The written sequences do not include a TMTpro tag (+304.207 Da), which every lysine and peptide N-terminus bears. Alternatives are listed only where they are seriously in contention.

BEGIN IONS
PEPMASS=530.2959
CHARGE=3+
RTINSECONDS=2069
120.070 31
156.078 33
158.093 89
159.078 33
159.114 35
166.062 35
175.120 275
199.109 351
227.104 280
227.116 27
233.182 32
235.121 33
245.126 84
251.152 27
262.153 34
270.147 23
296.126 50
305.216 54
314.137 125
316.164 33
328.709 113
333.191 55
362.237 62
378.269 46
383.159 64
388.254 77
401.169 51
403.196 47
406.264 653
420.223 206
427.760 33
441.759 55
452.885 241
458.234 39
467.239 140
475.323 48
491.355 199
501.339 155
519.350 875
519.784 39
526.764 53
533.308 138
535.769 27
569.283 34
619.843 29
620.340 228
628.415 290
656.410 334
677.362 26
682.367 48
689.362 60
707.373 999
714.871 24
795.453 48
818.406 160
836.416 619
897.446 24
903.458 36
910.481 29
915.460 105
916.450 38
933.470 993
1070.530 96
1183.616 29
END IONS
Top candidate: TIHPESSISASR
Posterior probability: 0.99
Could also be: none found
PTMs: only the fixed ones
Monoisotopic mass: 1587.8541 Da
Bonds covered: 11 of 11
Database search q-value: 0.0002
From protein: Centrosomal protein POC5 (Poc5, Q9DBS8)
Position in protein: 526-537
Organism: Mus musculus
Peaks accounted for: y1-NH3 (158.093), int(SA) (159.078), y1 (175.120), int(PE-CO) (199.109), int(PE) (227.104), int(HP) (235.121), y2-NH3 (245.126), int(IH) (251.152), y2 (262.153), int(PES-H2O) (296.126), tag ion (305.216), int(PES) (314.137), y3-NH3 (316.164), b3 2+ (328.709), y3 (333.191), a1 (378.269), int(PESS) (401.169), y4-NH3 (403.196), b1 (406.264), y4 (420.223), b5 2+ (441.759), y9-H2O 2+ (458.234), y9 2+ (467.239), a2 (491.355), b2-H2O (501.339), b2 (519.350), b7-H2O 2+ (519.784), y10-H2O 2+ (526.764), y5 (533.308), y10 2+ (535.769), b9-H2O 2+ (619.843), y6 (620.340), a3 (628.415), b3 (656.410), y7-H2O (689.362), y7 (707.373), y8-H2O (818.406), y8 (836.416), y9-H2O (915.460), y9-NH3 (916.450), y9 (933.470), y10 (1070.530), y11 (1183.616)

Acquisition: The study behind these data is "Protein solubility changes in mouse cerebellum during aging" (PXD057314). The analysed material came from Mus musculus. Experimental condition: run type: fraction series; material: cerebellum; fraction: 54. Protein cleavage by trypsin. For these measurements the instrument was Orbitrap Exploris 480 and fragmentation was done by HCD.